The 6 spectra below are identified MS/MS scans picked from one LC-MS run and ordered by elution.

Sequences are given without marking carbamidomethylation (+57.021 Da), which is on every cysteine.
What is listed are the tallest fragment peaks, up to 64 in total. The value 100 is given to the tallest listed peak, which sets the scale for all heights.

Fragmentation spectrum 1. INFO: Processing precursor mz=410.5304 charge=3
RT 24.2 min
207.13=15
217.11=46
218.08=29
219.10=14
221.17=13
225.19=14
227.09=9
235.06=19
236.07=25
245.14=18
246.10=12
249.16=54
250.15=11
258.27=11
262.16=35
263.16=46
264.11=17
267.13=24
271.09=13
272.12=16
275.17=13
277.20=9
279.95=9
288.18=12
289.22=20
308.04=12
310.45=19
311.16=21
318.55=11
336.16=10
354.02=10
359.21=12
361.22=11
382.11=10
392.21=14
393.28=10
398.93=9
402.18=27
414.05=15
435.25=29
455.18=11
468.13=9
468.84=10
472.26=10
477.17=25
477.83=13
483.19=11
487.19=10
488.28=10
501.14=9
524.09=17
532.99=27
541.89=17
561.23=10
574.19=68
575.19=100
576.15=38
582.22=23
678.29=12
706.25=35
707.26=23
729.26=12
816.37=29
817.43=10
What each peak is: {"275.17": "y2+", "435.25": "y3+", "582.22": "y4+", "729.26": "y5+", "816.37": "y6+", "477.17": "y7++", "541.89": "y8++", "277.20": "b2+", "414.05": "b3+", "501.14": "b4+", "249.16": "a2+", "817.43": "y6+ iso1"}
Candidate: FEHSFFCKK
Match probability: 99%

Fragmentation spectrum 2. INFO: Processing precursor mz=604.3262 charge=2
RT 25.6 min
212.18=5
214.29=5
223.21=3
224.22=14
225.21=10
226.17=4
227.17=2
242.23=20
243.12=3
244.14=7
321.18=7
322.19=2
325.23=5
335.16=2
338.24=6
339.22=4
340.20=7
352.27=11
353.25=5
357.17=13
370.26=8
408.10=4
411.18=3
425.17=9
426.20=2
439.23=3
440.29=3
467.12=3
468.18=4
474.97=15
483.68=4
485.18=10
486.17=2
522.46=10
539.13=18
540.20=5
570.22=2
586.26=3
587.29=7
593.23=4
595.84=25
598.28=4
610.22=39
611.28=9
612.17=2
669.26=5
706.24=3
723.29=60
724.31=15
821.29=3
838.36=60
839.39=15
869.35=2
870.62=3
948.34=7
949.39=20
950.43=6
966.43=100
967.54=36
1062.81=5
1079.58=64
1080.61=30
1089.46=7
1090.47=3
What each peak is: {"338.24": "y2+", "425.17": "y3+", "539.13": "y4+", "610.22": "y5+", "723.29": "y6+", "838.36": "y7+", "966.43": "y8+", "1079.58": "y9+", "242.23": "b2+", "370.26": "b3+", "485.18": "b4+", "598.28": "b5+", "669.26": "b6+", "870.62": "b8+", "321.18": "y2-NH3+", "408.10": "y3-NH3+", "593.23": "y5-NH3+", "706.24": "y6-NH3+", "821.29": "y7-NH3+", "948.34": "y8-H2O+", "949.39": "y8-NH3+", "474.97": "y8-H2O++", "224.22": "b2-H2O+", "352.27": "b3-H2O+", "467.12": "b4-H2O+", "468.18": "b4-NH3+", "214.29": "a2+", "426.20": "y3+ iso1", "486.17": "b4+ iso1", "611.28": "y5+ iso1", "724.31": "y6+ iso1", "839.39": "y7+ iso1", "950.43": "y8-NH3+ iso1", "967.54": "y8+ iso1", "1080.61": "y9+ iso1"}
Candidate: KLQDLANSYR
Match probability: 99%

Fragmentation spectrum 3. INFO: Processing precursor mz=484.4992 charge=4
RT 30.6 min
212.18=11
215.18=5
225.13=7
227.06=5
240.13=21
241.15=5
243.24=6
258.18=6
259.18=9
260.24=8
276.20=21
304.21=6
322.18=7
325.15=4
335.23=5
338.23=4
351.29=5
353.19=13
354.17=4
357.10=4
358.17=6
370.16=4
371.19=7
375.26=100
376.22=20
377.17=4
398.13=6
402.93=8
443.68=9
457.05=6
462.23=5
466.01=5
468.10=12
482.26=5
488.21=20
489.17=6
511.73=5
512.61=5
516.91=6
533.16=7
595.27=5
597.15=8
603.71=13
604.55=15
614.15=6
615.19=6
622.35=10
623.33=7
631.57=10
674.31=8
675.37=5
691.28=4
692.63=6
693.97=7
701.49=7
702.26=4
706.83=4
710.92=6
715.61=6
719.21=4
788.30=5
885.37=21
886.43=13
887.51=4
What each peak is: {"276.20": "y2+", "375.26": "y3+", "488.21": "y4+", "674.31": "y5+", "788.30": "y6+", "885.37": "y7+", "443.68": "y7++", "511.73": "y8++", "603.71": "y10++", "371.19": "b3+", "631.57": "b11++", "259.18": "y2-NH3+", "240.13": "b2-H2O+", "353.19": "b3-H2O+", "622.35": "b11-H2O++", "376.22": "y3+ iso1", "489.17": "y4+ iso1", "886.43": "y7+ iso1"}
Candidate: EKIEDNPSHPNWIVTR
Match probability: 99%

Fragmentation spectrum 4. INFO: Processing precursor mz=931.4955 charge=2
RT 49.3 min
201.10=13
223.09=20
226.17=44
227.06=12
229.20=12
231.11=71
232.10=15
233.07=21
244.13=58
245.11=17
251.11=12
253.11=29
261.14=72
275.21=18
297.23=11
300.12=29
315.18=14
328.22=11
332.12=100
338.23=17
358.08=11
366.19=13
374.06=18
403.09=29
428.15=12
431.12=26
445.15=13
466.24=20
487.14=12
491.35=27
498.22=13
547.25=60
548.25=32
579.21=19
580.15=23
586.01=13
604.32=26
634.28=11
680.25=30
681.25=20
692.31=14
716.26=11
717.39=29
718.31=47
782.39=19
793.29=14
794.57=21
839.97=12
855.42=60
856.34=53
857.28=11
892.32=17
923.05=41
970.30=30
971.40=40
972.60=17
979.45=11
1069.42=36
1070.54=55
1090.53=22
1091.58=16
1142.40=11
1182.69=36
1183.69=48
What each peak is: {"338.23": "y2+", "466.24": "y3+", "579.21": "y4+", "692.31": "y5+", "855.42": "y6+", "970.30": "y7+", "1069.42": "y8+", "1182.69": "y9+", "718.31": "y11++", "300.12": "b3+", "428.15": "b4+", "680.25": "b6+", "793.29": "b7+", "892.32": "b8+", "547.25": "b5-H2O+"}
Candidate: LADKHDIVDYILQYR
Match probability: 99%

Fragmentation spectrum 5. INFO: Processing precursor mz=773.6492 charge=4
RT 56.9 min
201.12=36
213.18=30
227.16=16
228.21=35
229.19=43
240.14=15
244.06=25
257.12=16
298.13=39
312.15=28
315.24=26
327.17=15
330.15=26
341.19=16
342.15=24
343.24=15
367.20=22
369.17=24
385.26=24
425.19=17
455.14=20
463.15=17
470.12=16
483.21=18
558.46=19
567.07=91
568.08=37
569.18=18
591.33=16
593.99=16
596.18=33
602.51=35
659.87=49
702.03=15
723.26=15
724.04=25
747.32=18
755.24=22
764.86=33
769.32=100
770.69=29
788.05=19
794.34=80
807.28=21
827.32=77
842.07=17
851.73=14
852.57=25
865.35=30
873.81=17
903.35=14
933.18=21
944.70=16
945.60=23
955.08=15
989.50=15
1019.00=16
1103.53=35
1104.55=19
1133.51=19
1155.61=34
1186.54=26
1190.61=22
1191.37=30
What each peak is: {"788.05": "y13++", "770.69": "y19+++", "1190.61": "y20++", "794.34": "y20+++", "827.32": "y21+++", "244.06": "b2+", "315.24": "b3+", "602.51": "b12++", "1103.53": "b20++", "227.16": "b2-NH3+", "369.17": "b4-NH3+", "483.21": "b5-NH3+", "1186.54": "b12-NH3+", "769.32": "precursor-H2O++++"}
Candidate: QDAANLVASDAFWKEPEYAVLRDELLK
Match probability: 90%

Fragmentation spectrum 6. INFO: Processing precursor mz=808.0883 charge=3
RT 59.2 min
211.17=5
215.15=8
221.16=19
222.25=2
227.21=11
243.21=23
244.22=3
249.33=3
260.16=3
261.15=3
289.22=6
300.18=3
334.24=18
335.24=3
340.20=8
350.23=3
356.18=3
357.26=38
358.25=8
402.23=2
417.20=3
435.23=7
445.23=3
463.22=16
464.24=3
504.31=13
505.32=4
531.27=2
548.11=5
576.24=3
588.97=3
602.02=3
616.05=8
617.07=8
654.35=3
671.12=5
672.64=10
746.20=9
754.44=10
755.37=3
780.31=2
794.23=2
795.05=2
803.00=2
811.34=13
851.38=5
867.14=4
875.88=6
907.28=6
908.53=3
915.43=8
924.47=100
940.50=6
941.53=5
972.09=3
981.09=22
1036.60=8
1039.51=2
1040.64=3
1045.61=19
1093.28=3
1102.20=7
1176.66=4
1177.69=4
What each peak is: {"260.16": "y2+", "357.26": "y3+", "504.31": "y4+", "754.44": "y6+", "940.50": "y7+", "1176.66": "y9+", "811.34": "y13++", "924.47": "y15++", "221.16": "b2+", "334.24": "b3+", "463.22": "b4+", "576.24": "b5+", "915.43": "b8+", "243.21": "y2-NH3+", "340.20": "y3-NH3+", "445.23": "b4-H2O+", "435.23": "a4+", "358.25": "y3+ iso1", "464.24": "b4+ iso1", "505.32": "y4+ iso1", "755.37": "y6+ iso1"}
Candidate: GYIELPELSEDHVWHLFPIK
Match probability: 99%

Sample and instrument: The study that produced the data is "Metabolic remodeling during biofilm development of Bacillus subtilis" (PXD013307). Sample: Bacillus subtilis subsp. subtilis NCIB 3610 = ATCC 6051 = DSM 10. Sample details: strain: NCIB 3610; material: pellicle biofilm cells; time: 32 h. Digestion enzyme: trypsin. Peptide fragmentation: HCD. Fragments were measured at unit resolution, so match them within 0.5 m/z.